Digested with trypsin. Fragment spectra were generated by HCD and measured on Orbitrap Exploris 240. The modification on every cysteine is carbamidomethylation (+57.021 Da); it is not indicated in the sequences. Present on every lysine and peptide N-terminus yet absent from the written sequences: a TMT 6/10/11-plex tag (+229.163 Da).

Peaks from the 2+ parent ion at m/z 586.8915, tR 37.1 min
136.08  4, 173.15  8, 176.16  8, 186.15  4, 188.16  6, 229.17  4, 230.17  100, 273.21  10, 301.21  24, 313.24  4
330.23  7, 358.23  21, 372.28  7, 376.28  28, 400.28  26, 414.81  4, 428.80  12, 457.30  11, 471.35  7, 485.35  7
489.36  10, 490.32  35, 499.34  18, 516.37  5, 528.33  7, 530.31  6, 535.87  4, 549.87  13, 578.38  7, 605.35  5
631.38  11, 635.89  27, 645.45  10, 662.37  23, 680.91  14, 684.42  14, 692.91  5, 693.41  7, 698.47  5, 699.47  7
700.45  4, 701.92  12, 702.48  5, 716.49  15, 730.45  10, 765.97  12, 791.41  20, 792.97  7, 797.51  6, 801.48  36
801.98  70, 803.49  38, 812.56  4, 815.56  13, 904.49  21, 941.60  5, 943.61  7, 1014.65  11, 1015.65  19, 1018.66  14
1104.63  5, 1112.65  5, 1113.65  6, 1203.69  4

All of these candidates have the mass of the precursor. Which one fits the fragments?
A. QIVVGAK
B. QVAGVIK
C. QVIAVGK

The peptide is QVAGVIK (B). The number of matched b and y ions is 5 for A, 10 for B and 6 for C.

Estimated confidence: strong
Peak labels: 230.17 (intact tag), 330.23 (a1), 358.23 (b1), 376.28 (y1), 457.30 (b2), 471.35 (y2-H2O), 489.36 (y2), 528.33 (b3), 578.38 (prec-NH3++), 645.45 (y4), 684.42 (b5), 716.49 (y5), 797.51 (b6), 815.56 (y6)
Another precursor seems to contribute: AVVKLEGDNK (3+, m/z 587.37): 400.28 (b2), 490.32 (y2), 499.34 (b3), 605.35 (y3), 662.37 (y4), 791.41 (y5), 904.49 (y6)